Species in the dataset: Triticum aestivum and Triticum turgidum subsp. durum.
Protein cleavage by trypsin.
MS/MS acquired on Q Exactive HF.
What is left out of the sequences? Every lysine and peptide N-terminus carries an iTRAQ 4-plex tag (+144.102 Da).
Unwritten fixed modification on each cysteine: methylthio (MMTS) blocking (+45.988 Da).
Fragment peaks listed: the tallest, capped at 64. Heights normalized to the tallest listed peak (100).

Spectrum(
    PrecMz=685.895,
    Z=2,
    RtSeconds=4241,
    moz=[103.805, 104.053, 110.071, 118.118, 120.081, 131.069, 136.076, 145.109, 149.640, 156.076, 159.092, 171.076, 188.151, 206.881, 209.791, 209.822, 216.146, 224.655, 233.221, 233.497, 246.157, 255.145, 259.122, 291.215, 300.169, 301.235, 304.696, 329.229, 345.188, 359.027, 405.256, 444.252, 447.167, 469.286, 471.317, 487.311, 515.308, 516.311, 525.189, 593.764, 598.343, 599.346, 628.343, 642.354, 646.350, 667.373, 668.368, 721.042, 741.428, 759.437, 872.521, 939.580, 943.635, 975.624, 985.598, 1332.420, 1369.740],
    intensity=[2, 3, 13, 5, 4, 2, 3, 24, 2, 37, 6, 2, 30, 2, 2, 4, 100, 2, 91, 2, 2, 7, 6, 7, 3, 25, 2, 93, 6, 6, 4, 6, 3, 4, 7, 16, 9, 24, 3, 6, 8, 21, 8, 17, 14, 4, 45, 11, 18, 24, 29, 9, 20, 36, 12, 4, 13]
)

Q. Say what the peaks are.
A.
y1 +H	156.076
y2 +V	255.145
b2 +EA	345.188
b3 +V	444.252
b5 +TT	646.350
b6 +L	759.437
b7 +L	872.521
b8 +L	985.598
b5-H2O	628.343
b6-H2O	741.428
a1	246.157
imm. M	104.053
imm. H	110.071
intact tag	145.109

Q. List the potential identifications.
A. EAVTTLLLMVH, fairly confident

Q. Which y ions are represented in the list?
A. y1 and y2.

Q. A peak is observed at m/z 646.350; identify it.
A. m/z 646.350 is identified as b5, representing the first 5 residues (EAVTT), charge 1+.